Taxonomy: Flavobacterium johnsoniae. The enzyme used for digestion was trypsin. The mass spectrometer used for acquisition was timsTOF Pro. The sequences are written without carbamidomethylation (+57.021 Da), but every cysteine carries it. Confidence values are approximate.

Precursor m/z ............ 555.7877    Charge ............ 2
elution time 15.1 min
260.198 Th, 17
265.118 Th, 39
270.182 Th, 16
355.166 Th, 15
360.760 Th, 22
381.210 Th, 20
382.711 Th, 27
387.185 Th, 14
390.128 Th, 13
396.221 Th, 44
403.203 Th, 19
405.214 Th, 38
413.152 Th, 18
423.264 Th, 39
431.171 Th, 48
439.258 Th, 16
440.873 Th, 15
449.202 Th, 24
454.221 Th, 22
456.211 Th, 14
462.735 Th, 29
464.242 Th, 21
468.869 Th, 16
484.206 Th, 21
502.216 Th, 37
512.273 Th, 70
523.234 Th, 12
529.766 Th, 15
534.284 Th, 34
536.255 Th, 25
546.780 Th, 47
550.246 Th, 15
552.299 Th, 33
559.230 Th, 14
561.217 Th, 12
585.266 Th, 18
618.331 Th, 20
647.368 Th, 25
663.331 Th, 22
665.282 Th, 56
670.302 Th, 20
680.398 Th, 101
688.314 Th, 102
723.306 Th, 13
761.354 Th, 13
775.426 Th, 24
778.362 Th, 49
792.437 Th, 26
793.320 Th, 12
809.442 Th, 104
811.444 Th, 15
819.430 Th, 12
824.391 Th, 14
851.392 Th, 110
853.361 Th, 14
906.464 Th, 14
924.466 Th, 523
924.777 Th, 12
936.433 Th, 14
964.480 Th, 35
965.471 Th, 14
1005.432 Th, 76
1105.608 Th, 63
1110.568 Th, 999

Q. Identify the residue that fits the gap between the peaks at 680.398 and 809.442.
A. They sit 129.044 apart, and that matches glutamate (E) (residue mass 129.043).

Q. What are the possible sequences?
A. SVDEKEYIK (prob. 99%)

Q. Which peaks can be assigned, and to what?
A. 1110.568 -> precursor+; 924.466 -> y7+; 851.392 -> b7+; 809.442 -> y6+; 688.314 -> b6+; 680.398 -> y5+; 512.273 -> y8++; 431.171 -> b4+; 546.780 -> precursor-H2O++; 396.221 -> y6-H2O++; 423.264 -> y3+; 502.216 -> DEKE internal; 964.480 -> b8+; 534.284 -> y4-H2O+; 552.299 -> y4+; 462.735 -> y7++; 454.221 -> y7-NH3++; 670.302 -> b6-H2O+; 260.198 -> y2+; 387.185 -> EKE internal; 906.464 -> y7-H2O+

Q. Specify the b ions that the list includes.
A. b4, b6, b7 and b8.

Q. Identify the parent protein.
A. Metallophosphoesterase (BKM63_00680, A0A1J7CVX2), residues 603 to 611; the same sequence is also encoded elsewhere (other genes: 1).

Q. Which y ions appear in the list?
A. y2, y3, y4, y5, y6, y7 and y8.